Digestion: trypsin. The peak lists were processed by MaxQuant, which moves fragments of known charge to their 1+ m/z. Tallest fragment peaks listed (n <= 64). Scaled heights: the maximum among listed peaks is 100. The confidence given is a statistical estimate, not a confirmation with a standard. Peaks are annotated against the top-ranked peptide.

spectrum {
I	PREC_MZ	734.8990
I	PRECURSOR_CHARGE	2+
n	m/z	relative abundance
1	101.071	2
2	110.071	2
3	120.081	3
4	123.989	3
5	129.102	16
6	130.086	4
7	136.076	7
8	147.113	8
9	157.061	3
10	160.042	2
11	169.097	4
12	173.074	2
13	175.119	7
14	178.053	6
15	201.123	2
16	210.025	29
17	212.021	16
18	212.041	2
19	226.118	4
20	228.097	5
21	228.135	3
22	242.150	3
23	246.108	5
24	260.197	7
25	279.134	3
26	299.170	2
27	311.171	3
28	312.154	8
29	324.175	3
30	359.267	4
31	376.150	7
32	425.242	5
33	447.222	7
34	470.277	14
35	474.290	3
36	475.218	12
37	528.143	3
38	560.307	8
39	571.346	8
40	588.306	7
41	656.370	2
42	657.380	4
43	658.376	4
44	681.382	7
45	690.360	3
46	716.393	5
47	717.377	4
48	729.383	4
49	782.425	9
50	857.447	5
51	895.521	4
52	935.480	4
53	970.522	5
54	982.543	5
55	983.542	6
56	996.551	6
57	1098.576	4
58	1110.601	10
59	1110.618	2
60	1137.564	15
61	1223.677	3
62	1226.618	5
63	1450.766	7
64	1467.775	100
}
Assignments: y1 175.119, y6 681.382, y7 782.425, y8 895.521, y9 996.551, y10 1110.601, y11 1223.677, b3 246.108, b2-18 157.061, b3-18 228.097, imm H 110.071
Ranked matches: {"SSALNTLTHANLAR": "highly likely, 90%"}
Calculated monoisotopic mass: 1467.7794 Da; Matched intensity: 13%; Observed mass: 1467.783 Da; Order not shown by the fragments: S1-A3, H9-A13